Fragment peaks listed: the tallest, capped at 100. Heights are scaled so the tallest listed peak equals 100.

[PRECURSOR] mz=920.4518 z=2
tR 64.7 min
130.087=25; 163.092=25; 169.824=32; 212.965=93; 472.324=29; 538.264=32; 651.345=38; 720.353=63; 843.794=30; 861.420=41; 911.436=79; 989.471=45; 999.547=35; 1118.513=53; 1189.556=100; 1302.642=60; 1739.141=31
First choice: ESLAHLAEQGLENSWR
Estimated probability: 90%
Formula: C79H122N24O27 | Calculated mass: 1838.8911 Da | Precursor mass error: -1.1 ppm | Bonds covered: 6 of 15 | Organism: Bos taurus | Precursor neutral mass: 1838.889 Da
Labelled peaks: 1189.556: y(10)+ | 720.353: y(12)++ | 1302.642: y(11)+ | 1118.513: y(9)+ | 989.471: y(8)+ | 861.420: y(7)+ | 651.345: b(6)+ | 538.264: b(5)+

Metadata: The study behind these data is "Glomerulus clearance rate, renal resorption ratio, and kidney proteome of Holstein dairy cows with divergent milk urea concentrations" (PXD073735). The sample material stems from Bos taurus. Experimental condition: strain: German Holstein; material: kidney cortex and medulla; medium: total mixed ration, 15% crude protein. Protein cleavage by trypsin. Instrument | Q Exactive HF.